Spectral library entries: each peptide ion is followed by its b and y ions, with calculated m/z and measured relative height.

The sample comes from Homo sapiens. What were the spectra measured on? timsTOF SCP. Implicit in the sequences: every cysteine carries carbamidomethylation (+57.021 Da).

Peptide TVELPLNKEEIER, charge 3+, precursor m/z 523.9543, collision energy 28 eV
201.123 219 b2+
330.166 310 b3+
417.246 289 y3+
443.250 186 b4+
515.780 265 y8++
546.288 193 y4+
564.306 999 y9++
620.848 215 y10++
653.387 203 b6+
675.331 119 y5+
685.370 362 y11++
698.372 93 b12++
734.904 198 y12++
803.426 165 y6+
917.469 153 y7+
1030.553 126 y8+
1127.605 193 y9+

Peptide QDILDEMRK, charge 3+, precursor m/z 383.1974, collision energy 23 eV
303.214 719 y2+
339.666 949 y5++
396.208 913 y6++
434.254 733 y3+
452.750 762 y7++
470.261 999 b4+
563.297 395 y4+
678.324 848 y5+
791.408 539 y6+

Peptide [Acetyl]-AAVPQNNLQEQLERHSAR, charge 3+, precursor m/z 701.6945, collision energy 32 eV
284.160 508 b3+
313.678 473 y5++
470.247 370 y4+
627.321 993 y10++
797.906 589 y13++
861.935 687 y14++
910.462 999 y15++

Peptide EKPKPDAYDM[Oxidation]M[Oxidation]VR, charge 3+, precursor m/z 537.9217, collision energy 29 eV
342.146 587 y5++
355.198 240 b3+
421.223 497 y3+
423.678 437 y6++
465.240 94 b8++
565.236 558 y9++
568.258 399 y4+
629.284 536 y10++
677.810 999 y11++
683.285 540 y5+
766.409 279 b7+
846.348 480 y6+
917.386 321 y7+
929.473 386 b8+
1032.412 219 y8+
1044.500 253 b9+
1129.465 270 y9+

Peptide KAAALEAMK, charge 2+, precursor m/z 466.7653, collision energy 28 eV
349.190 872 y3+
478.233 999 y4+
584.340 212 b6+
591.317 754 y5+
655.377 186 b7+
662.354 754 y6+
733.391 906 y7+
786.418 296 b8+
804.428 804 y8+

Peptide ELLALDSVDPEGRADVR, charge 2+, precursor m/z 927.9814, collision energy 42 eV
274.187 535 y2+
356.218 767 b3+
540.339 669 b5+
655.366 999 b6+
899.469 624 y8+
956.494 482 b9+

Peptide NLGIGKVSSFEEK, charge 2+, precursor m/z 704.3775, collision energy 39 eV
285.156 594 b3+
398.240 894 b4+
552.266 510 y4+
682.425 475 b7+
726.330 370 y6+
825.399 154 y7+
856.489 999 b9+
1010.515 168 y9+
1180.621 251 y11+

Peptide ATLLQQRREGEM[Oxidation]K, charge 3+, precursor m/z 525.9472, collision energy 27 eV
294.148 267 y2+
383.182 269 y6++
484.293 259 b8++
525.261 259 y8++
527.319 254 b5+
548.815 207 b9++
589.291 261 y9++
609.255 142 y5+
641.847 999 b11++
645.833 339 y10++
702.375 350 y11++
715.364 321 b12++
752.899 331 y12++
811.478 75 b7+